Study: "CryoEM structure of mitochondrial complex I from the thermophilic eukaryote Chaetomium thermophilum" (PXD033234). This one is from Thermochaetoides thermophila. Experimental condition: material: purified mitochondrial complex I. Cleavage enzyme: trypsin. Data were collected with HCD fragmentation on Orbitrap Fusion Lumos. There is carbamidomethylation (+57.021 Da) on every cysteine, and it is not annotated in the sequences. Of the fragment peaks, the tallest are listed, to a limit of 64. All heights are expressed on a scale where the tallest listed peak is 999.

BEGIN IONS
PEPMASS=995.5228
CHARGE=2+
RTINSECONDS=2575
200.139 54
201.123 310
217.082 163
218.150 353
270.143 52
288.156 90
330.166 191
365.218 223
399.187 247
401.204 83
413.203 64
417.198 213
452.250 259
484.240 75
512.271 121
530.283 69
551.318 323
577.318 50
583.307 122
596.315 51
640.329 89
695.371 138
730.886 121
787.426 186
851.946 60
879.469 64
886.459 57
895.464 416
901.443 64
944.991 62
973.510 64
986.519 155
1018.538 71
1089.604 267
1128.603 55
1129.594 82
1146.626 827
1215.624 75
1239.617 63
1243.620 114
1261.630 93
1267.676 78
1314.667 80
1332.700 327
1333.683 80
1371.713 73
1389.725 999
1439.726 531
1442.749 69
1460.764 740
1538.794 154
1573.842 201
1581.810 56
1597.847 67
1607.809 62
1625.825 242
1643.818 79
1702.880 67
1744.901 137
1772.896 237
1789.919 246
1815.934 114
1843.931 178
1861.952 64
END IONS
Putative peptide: TVSELAGWGPLRGDVSFAK
Estimated probability: 99%
Alternative assignments: n/a
Modifications: none
Calculated mass: 1989.0320 Da
Intensity explained: 89%
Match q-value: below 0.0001
Protein match: Putative mitochondrial outer membrane beta-barrel protein (CTHT_0046540, G0S9N6)
Residues: 294-312
Organism: Chaetomium thermophilum
Measured neutral mass: 1989.031 Da
Annotation:
y13	1389.725
y11	1146.626
y14	1460.764
b14	1439.726
y17 2+	895.464
y2	218.150
y12	1332.700
y5	551.318
b2	201.123
y10	1089.604
y4	452.250
b4-H2O	399.187
y17	1789.919
b16	1625.825
b17	1772.896
y3	365.218
b4	417.198
y15	1573.842
int. SEL	330.166
y15 2+	787.426
b18	1843.931
int. SE	217.082
p-H2O 2+	986.519
b15	1538.794
y13 2+	695.371
a17	1744.901
b6-H2O	583.307
y14 2+	730.886
b5-H2O	512.271
a18	1815.934
b3	288.156
b7-H2O	640.329
int. SELA	401.204
y11-NH3	1129.594
b12	1267.676
y13-H2O	1371.713
y14-H2O	1442.749
b5	530.283
y16	1702.880
y8	879.469
b9	901.443
y18 2+	944.991
b16-H2O	1607.809
y16 2+	851.946
y17-H2O 2+	886.459
y2-H2O	200.139
b3-H2O	270.143